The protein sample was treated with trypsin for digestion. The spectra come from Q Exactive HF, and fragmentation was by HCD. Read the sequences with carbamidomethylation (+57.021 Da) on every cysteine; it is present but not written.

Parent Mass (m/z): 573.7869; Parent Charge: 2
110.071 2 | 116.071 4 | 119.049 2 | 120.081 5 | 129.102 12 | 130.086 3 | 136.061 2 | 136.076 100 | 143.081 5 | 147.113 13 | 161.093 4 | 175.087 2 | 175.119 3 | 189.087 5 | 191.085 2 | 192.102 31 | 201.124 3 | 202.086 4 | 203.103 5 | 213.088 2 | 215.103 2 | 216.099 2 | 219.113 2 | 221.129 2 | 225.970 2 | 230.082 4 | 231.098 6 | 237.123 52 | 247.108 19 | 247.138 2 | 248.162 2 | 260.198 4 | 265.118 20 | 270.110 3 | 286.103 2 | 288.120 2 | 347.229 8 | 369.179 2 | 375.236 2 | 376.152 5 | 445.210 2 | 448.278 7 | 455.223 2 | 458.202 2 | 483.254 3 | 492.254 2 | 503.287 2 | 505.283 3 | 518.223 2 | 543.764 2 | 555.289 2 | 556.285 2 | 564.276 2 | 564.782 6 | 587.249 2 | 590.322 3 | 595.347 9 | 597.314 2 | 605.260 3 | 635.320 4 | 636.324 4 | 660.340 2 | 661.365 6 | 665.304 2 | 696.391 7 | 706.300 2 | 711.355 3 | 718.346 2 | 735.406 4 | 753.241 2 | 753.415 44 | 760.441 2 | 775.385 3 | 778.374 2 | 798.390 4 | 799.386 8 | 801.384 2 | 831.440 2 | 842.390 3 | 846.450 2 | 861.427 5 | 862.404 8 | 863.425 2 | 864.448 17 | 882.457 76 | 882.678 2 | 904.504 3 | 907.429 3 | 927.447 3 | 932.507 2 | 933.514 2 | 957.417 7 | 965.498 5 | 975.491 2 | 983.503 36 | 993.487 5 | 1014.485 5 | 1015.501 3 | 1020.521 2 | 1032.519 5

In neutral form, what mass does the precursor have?
1145.559 Da, calculated as (m/z − 1.00728) × 2.

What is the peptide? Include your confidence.
YTEGTFTSIK [0.99]

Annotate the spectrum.
| m/z | ion |
|---|---|
| 147.113 | y_1 +K |
| 260.198 | y_2 +I |
| 347.229 | y_3 +S |
| 448.278 | y_4 +T |
| 595.347 | y_5 +F |
| 696.391 | y_6 +T |
| 753.415 | y_7 +G |
| 882.457 | y_8 +E |
| 983.503 | y_9 +T |
| 492.254 | y_9^2 |
| 265.118 | b_2 +YT |
| 129.102 | y_1-H2O |
| 130.086 | y_1-NH3 |
| 735.406 | y_7-H2O |
| 864.448 | y_8-H2O |
| 965.498 | y_9-H2O |
| 483.254 | y_9-H2O^2 |
| 247.108 | b_2-H2O |
| 376.152 | b_3-H2O |
| 237.123 | a_2 |
| 564.782 | p-H2O^2 |
| 161.093 | internal TS-CO |
| 189.087 | internal TS |
| 201.124 | internal SI |
| 203.103 | internal TE-CO |
| 213.088 | internal TE-H2O |
| 231.098 | internal TE |
| 270.110 | internal TEG-H2O |
| 288.120 | internal TEG |
| 120.081 | imm F |
| 136.076 | imm Y |

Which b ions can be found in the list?
b2.